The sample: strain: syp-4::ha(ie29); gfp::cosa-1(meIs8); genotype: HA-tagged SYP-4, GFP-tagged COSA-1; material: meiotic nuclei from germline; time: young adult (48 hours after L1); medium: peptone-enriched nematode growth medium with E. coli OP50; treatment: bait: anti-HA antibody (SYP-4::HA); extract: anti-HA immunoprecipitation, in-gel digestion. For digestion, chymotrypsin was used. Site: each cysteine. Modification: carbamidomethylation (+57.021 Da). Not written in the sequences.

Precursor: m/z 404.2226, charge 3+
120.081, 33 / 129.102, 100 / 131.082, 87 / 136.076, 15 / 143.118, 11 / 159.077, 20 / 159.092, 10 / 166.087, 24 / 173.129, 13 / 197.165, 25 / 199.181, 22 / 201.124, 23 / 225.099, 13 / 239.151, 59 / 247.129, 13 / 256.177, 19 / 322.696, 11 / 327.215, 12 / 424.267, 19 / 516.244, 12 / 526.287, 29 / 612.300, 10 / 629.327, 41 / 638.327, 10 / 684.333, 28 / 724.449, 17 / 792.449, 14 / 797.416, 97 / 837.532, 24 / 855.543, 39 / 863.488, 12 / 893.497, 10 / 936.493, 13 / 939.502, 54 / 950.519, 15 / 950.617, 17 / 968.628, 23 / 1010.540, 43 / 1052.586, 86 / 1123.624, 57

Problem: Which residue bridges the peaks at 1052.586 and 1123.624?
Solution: Delta = 71.038; match: alanine (A) (residue mass 71.037).

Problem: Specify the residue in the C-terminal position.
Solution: Leucine or isoleucine, i.e. L/I.

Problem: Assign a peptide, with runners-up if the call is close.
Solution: SAVRPAPRDEL [confident, 99%]

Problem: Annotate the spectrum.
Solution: 131.08 -> a_2, 159.08 -> b_2, 327.22 -> internal-AVR, 424.27 -> internal-AVRP, 612.30 -> y_5-NH3, 629.33 -> y_5, 797.42 -> y_7, 936.49 -> y_8-NH3, 950.52 -> b_9, 1052.59 -> y_9, 1123.62 -> y_10

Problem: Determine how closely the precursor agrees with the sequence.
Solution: m/z calculated: 404.2228. Resulting error: -0.5 ppm.

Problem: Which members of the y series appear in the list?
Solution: y5, y7, y9 and y10.

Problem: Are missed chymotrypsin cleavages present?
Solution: Count: 0.